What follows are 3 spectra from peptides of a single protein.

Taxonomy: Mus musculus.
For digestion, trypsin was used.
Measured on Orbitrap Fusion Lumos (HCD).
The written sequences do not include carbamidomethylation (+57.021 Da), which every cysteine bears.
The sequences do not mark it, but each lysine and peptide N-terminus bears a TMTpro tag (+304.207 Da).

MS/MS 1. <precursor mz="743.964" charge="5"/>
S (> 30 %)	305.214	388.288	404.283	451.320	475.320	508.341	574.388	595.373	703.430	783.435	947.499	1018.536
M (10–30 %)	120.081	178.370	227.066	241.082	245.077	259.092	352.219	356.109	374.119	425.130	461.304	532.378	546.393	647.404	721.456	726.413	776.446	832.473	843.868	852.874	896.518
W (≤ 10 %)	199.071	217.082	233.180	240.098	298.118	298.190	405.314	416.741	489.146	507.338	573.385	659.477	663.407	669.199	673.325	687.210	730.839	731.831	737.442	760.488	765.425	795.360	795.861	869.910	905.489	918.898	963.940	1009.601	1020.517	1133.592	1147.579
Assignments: y1 at 451.32; y2 at 508.34; y3 at 595.37; y3++ at 298.19; y4 at 726.41; y5 at 783.44; y6 at 896.52; y7 at 1009.60; y8++ at 721.46; b1 at 404.28; b2 at 475.32; b3 at 574.39; b4 at 703.43; b5 at 832.47; b6 at 947.50; b7 at 1018.54; b8 at 1147.58; y5-H2O at 765.43; a3 at 546.39; int. ED-CO at 217.08; int. ED-H2O at 227.07; int. EE-H2O at 241.08; int. ED at 245.08; int. EE at 259.09; int. EED-H2O at 356.11; int. EED at 374.12; int. EDED at 489.15; int. VK at 532.38; int. DVK at 647.40; int. KLL at 659.48; int. DVKL at 760.49; int. EDVK at 776.45; whole tag at 305.21
Peptide: VAVEEDAES(ph)EDEDEEDVKLLGMSGK - high

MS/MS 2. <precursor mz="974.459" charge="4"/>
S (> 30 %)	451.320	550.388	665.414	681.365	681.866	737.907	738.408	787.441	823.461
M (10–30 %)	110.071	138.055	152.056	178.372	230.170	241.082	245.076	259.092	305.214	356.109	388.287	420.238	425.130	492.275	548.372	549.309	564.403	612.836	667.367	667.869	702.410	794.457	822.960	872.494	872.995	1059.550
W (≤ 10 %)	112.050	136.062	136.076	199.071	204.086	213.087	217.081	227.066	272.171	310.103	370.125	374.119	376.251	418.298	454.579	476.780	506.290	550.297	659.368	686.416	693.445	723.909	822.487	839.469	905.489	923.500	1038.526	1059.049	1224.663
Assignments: y1 at 451.32; y2 at 550.39; y3 at 665.41; y4 at 794.46; y5 at 923.50; y6 at 1038.53; b3 at 506.29; b5 at 702.41; b6 at 839.47; b6++ at 420.24; b7++ at 476.78; b10 at 1224.66; b10++ at 612.84; b11++ at 681.37; b11+++ at 454.58; b12++ at 737.91; b12+++ at 492.28; b13++ at 787.44; b14++ at 822.96; b15++ at 872.49; b18++ at 1059.05; y5-H2O at 905.49; int. ED-CO at 217.08; int. ED-H2O at 227.07; int. EE-H2O at 241.08; int. ED at 245.08; int. EE at 259.09; int. EED-H2O at 356.11; int. EED at 374.12; imm. H at 110.07; whole tag at 305.21; b11++ isotope at 681.87; b12++ isotope at 738.41; b14++ isotope at 823.46; b15++ isotope at 873.00; b18++ isotope at 1059.55
Peptide: GSGPVHISGQHLVAVEEDAES(ph)EDEDEEDVK - high

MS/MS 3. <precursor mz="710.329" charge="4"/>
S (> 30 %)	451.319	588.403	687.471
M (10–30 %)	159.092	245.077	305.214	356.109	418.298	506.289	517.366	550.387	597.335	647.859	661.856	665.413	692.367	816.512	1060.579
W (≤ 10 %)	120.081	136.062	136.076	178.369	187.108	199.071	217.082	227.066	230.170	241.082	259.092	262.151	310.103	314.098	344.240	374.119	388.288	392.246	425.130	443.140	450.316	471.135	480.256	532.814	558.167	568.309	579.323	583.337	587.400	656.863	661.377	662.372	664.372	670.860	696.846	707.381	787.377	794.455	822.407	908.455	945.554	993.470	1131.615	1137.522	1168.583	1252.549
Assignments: y1 at 451.32; y2 at 550.39; y3 at 665.41; y4 at 794.46; b1 at 418.30; b2 at 517.37; b3 at 588.40; b4 at 687.47; b5 at 816.51; b6 at 945.55; b7 at 1060.58; b8 at 1131.62; int. ED-CO at 217.08; int. ED-H2O at 227.07; int. EE-H2O at 241.08; int. ED at 245.08; int. EE at 259.09; int. EED-H2O at 356.11; int. EED at 374.12; whole tag at 305.21
Peptide: LVAVEEDAES(ph)EDEDEEDVK - high

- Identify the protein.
  Nucleophosmin (Npm1, Q61937).

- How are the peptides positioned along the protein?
  GSGPVHISGQHLVAVEEDAESEDEDEEDVK (105-134), LVAVEEDAESEDEDEEDVK (116-134), VAVEEDAESEDEDEEDVKLLGMSGK (117-141).

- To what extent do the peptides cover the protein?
  37 of 292 residues (13%).